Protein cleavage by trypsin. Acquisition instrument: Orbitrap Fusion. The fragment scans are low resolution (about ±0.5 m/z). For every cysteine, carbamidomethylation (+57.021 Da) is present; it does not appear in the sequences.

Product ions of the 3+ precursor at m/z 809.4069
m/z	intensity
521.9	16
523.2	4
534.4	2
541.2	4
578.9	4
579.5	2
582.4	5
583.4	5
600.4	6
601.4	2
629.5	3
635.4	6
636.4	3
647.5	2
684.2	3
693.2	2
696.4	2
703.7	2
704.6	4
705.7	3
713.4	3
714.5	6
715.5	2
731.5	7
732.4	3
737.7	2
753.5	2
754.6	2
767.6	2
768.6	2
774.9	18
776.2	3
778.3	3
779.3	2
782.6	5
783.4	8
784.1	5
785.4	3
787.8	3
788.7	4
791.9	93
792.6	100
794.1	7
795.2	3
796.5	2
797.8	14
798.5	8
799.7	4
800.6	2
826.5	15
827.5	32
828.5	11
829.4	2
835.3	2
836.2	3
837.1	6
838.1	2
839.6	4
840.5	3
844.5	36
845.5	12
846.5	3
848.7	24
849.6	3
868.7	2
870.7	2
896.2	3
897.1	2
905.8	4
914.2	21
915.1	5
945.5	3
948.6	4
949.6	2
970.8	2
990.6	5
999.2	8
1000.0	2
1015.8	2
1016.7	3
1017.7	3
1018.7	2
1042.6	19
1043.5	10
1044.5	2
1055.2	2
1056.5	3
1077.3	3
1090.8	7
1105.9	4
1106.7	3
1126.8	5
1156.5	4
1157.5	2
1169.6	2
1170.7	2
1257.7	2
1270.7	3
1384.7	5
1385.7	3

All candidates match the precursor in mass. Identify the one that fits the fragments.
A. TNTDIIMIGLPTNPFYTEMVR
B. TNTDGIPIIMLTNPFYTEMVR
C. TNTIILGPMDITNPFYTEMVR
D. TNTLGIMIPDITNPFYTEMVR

D - TNTLGIMIPDITNPFYTEMVR. b and y ions matched in the spectrum: 15 for A, 16 for B, 18 for C and 24 for D.

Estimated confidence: almost certain
Fragment annotation: 534.4 = y4; 635.4 = y5; 798.5 = y6; 945.5 = y7; 1042.6 = y8; 521.9 = y8^2+; 1156.5 = y9; 1257.7 = y10; 791.9 = y13^2+; 848.7 = y14^2+; 914.2 = y15^2+; 600.4 = b6; 731.5 = b7; 844.5 = b8; 1169.6 = b11; 1270.7 = b12; 1384.7 = b13; 582.4 = b6-H2O; 713.4 = b7-H2O; 714.5 = b7-NH3; 826.5 = b8-H2O; 827.5 = b8-NH3; 601.4 = b6 13C; 715.5 = b7-NH3 13C; 799.7 = y6 13C; 828.5 = b8-NH3 13C; 845.5 = b8 13C; 1043.5 = y8 13C; 1157.5 = y9 13C; 1170.7 = b11 13C; 1385.7 = b13 13C